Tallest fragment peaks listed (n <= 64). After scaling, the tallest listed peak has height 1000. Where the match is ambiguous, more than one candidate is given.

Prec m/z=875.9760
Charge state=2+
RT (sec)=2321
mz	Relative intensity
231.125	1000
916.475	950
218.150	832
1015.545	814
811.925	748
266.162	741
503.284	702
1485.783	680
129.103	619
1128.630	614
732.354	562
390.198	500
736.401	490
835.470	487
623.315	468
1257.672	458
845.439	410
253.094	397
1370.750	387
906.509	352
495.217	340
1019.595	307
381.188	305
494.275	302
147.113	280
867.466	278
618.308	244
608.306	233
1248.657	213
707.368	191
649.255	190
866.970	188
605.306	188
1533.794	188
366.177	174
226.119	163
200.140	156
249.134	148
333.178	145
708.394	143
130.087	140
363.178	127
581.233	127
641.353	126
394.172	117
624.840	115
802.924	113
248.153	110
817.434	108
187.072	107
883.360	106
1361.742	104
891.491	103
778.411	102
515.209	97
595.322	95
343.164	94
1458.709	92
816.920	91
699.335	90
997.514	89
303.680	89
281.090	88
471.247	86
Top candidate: KHDIEIVAINDLGDAK
ID confidence: 50%
Could also be: KHDLEIVAINDLGDAK (confidence 50%)
The I/L forms fit the peaks equally well.
Neutral mass: 1749.937 Da
Marked peaks (top candidate):
y1-H2O 129.103
y1-NH3 130.087
y1 147.113
internal DA 187.072
y2-H2O 200.140
y2 218.150
b2-H2O 248.153
b2-NH3 249.134
internal HD 253.094
b2 266.162
y3 333.178
internal IND 343.164
b3-H2O 363.178
internal HDI 366.177
b3 381.188
y4 390.198
internal DIEI 471.247
b4 494.275
internal HDIE 495.217
y5 503.284
a5 595.322
b5-H2O 605.306
y6 618.308
b5 623.315
b11++ 624.840
y7 732.354
b6 736.401
b15++ 802.924
y15++ 811.925
b7 835.470
y8 845.439
prec-H2O++ 866.970
prec-NH3++ 867.466
b8 906.509
y9 916.475
y10 1015.545
b9 1019.595
y11 1128.630
b11 1248.657
y12 1257.672
b12 1361.742
y13 1370.750
y14 1485.783
b14 1533.794

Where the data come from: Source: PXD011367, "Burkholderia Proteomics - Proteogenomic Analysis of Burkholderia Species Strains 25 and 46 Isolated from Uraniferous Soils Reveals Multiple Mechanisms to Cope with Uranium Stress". This sample is of Burkholderia sp. H5.7(2011) origin. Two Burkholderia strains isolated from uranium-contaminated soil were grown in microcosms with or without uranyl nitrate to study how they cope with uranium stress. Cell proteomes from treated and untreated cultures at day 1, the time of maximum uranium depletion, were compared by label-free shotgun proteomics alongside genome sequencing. Experimental condition: strain: SRS-46; genome: SAMN08567954; material: cells; treatment: untreated (no uranium); dose: 0 µM uranium; time: 1 day; medium: 4 M medium with 0.04% yeast extract. The digest was prepared with trypsin. The instrument in this experiment was Q Exactive.